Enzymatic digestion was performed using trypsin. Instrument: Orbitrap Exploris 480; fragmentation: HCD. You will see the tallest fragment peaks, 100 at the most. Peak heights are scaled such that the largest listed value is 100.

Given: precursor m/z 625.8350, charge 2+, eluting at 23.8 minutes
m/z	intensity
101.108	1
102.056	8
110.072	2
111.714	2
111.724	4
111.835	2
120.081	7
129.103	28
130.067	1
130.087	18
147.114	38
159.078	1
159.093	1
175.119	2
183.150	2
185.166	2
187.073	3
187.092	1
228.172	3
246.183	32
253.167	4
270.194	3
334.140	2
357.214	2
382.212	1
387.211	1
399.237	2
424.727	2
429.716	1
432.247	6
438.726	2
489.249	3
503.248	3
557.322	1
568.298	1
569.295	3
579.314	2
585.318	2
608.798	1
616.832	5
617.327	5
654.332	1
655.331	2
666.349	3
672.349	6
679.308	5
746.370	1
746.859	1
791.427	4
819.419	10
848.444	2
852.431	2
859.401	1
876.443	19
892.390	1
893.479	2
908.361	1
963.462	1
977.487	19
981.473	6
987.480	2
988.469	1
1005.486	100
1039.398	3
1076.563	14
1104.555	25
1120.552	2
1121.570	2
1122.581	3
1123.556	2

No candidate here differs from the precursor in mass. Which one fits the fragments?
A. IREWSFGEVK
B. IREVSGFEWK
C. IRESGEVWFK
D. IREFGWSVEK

IREWSFGEVK (A). Series b and y, matched ions: 18 for A, 7 for B, 7 for C and 9 for D.

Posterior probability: 0.99
Explained peaks: 147.114 [y1], 246.183 [y2], 432.247 [y4], 579.314 [y5], 666.349 [y6], 852.431 [y7], 981.473 [y8], 569.295 [y9++], 270.194 [b2], 399.237 [b3], 585.318 [b4], 672.349 [b5], 819.419 [b6], 876.443 [b7], 438.726 [b7++], 1005.486 [b8], 503.248 [b8++], 1104.555 [b9], 129.103 [y1-H2O], 130.087 [y1-NH3], 228.172 [y2-H2O], 357.214 [y3-H2O], 963.462 [y8-H2O], 1120.552 [y9-NH3], 253.167 [b2-NH3], 382.212 [b3-NH3], 429.716 [b7-H2O++], 987.480 [b8-H2O], 557.322 [a4], 791.427 [a6], 848.444 [a7], 977.487 [a8], 1076.563 [a9], 616.832 [prec-H2O++], 617.327 [prec-NH3++], 159.078 [int(GE-CO)], 187.073 [int(GE)], 334.140 [int(FGE)], 101.108 [imm(K)], 102.056 [imm(E)], 120.081 [imm(F)], 159.093 [imm(W)]